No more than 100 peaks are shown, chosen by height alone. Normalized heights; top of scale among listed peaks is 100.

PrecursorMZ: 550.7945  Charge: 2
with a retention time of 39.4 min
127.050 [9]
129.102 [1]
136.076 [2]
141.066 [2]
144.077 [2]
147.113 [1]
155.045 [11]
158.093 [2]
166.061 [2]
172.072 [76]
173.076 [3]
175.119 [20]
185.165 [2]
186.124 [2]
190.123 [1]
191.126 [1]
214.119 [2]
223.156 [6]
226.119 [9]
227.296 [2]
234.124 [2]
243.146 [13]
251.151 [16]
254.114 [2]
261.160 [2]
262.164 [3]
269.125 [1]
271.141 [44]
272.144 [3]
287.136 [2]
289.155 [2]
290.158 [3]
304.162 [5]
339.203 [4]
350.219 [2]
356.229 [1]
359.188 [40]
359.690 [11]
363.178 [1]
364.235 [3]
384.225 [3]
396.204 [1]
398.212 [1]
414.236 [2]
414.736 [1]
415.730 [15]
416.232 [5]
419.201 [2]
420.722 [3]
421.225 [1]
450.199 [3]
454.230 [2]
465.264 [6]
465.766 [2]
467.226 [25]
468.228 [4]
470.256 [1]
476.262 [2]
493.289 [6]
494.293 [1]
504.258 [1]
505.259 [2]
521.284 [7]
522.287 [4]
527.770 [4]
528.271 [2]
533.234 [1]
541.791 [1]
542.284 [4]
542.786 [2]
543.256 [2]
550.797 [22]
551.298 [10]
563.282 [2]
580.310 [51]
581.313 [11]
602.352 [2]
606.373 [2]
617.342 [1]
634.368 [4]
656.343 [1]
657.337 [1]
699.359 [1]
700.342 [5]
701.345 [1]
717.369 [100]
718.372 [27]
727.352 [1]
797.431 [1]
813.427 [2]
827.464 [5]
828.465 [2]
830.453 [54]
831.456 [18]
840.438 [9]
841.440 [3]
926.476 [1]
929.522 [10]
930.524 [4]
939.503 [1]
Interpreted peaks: 717.369 is y5, 172.072 is b2, 830.453 is y6, 580.310 is y4, 271.141 is b3, 359.188 is y5²⁺, 718.372 is y5 M+1, 467.226 is y3, 550.797 is precursor²⁺, 175.119 is y1, 831.456 is y6 M+1, 251.151 is internal LH, 415.730 is y6²⁺, 243.146 is a3, 359.690 is y5²⁺ M+1, 581.313 is y4 M+1, 155.045 is b2-NH3, 929.522 is y7, 551.298 is precursor²⁺ M+1, 521.284 is b5, 223.156 is internal LH-CO, 493.289 is a5, 465.264 is y7²⁺, 700.342 is y5-NH3, 304.162 is y2, 416.232 is y6²⁺ M+1, 542.284 is precursor-NH3²⁺, 634.368 is b6, 468.228 is y3 M+1, 522.287 is b5 M+1, 930.524 is y7 M+1, 364.235 is internal LHL, 173.076 is b2 M+1, 272.144 is b3 M+1, 384.225 is b4, 450.199 is y3-NH3, 543.256 is internal HLYE, 186.124 is internal NV-CO, 144.077 is a2, 287.136 is y2-NH3, 350.219 is internal VLH, 214.119 is internal NV, 813.427 is y6-NH3, 465.766 is y7²⁺ M+1, 254.114 is b3-NH3, 158.093 is y1-NH3, 563.282 is y4-NH3, 606.373 is a6, 136.076 is Imm-Y, 542.786 is precursor-NH3²⁺ M+1, 504.258 is b5-NH3, 356.229 is a4, 797.431 is b7, 699.359 is y5-H2O, 701.345 is y5-NH3 M+1, 617.342 is b6-NH3, 541.791 is precursor-H2O²⁺, 494.293 is a5 M+1, 926.476 is b8
Sequence: GNVLHLYER (confident)
Modifications: none
Formula: C49H77N15O14
Calculated mass: 1099.5774 Da
Share of listed intensity explained: 87%
Bonds covered: 7 of 8
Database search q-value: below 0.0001
Precursor neutral mass: 1099.574 Da
Specificity: one end was not made by the enzyme
Order not shown by the fragments: G1-N2

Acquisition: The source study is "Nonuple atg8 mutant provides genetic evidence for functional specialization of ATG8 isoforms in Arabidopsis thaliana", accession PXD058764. Sampled organism(s): Arabidopsis thaliana. Enzyme used for proteolysis: trypsin. Peptides were fragmented with HCD and the spectra were recorded on Orbitrap Exploris 480.